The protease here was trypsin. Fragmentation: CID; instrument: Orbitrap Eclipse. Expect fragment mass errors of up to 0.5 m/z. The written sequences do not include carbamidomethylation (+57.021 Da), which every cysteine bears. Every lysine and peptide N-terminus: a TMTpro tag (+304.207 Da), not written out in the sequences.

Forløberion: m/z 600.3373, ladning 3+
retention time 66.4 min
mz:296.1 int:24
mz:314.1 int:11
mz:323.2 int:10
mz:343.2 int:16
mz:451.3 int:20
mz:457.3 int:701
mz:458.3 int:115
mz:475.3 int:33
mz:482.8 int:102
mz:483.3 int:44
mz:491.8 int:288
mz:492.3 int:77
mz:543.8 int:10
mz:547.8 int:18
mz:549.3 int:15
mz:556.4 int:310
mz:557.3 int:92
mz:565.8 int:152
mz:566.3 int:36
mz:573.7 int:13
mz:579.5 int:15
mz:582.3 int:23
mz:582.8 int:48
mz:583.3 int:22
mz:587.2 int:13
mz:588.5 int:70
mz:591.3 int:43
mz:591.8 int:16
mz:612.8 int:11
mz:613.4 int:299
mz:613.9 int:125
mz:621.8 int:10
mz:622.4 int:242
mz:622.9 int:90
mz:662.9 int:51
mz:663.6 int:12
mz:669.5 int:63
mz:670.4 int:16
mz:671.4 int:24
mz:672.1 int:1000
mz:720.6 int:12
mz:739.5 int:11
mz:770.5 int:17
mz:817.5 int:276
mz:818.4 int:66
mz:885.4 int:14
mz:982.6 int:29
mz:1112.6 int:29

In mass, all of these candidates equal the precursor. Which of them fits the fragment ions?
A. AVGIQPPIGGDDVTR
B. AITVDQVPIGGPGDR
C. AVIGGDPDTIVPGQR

Option C.

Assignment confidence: 99%
Ions assigned: b11²⁺ = 672.1; y4 = 457.3; y5 = 556.4; b10-H2O²⁺ = 613.4; y9²⁺ = 491.8; b6 = 817.5; b10²⁺ = 622.4; b9²⁺ = 565.8; y4+i = 458.3; y9-H2O²⁺ = 482.8; y5+i = 557.3; b3 = 588.5; b6+i = 818.4; y6 = 669.5; b2 = 475.3; b9-H2O = 1112.6; y9 = 982.6; y7 = 770.5; y6+i = 670.4